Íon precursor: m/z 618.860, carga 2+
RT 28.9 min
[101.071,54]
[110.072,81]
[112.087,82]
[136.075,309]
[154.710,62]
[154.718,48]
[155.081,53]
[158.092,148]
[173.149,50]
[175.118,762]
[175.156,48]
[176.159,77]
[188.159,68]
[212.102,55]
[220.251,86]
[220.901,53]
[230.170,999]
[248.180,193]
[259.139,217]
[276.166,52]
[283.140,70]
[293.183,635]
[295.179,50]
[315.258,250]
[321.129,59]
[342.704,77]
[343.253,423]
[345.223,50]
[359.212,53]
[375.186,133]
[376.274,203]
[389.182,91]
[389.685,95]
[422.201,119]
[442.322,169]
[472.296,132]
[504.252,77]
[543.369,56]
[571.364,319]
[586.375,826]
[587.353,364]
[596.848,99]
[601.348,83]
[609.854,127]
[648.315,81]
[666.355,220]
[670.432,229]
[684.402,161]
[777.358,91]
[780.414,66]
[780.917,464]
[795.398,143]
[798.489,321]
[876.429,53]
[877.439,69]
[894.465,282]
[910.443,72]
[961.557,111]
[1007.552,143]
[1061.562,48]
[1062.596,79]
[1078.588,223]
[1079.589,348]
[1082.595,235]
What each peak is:
* 101.071 = immonium Q
* 112.087 = immonium R-NH3
* 136.075 = immonium Y
* 158.092 = y1-NH3
* 175.118 = y1
* 230.170 = cleaved tag
* 259.139 = y2-NH3
* 276.166 = y2
* 315.258 = a1
* 343.253 = b1
* 389.685 = y6-NH3 2+
* 422.201 = y3-NH3
* 442.322 = b2
* 543.369 = a3
* 571.364 = b3
* 609.854 = precursor-H2O 2+
* 666.355 = y5
* 670.432 = b4
* 795.398 = y6
* 798.489 = b5
* 877.439 = y7-NH3
* 894.465 = y7
* 961.557 = b6
* 1062.596 = b7
First choice: [+229.1629]-LVEVQYTR - firm
Theoretical neutral mass: 1235.7077 Da
Explained intensity: 49%
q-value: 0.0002
From protein: UvrABC system protein B (uvrB, A0A6P1ZIX3)
Species: Oceanidesulfovibrio marinus
Measured neutral mass: 1235.705 Da
Residues the ladder does not order: none

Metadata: organism=Oceanidesulfovibrio marinus. Conditions of this sample: run type: fraction series; strain: CS1; material: cells. Proteolytic enzyme: trypsin. Recorded with HCD fragmentation (instrument: Q Exactive Plus).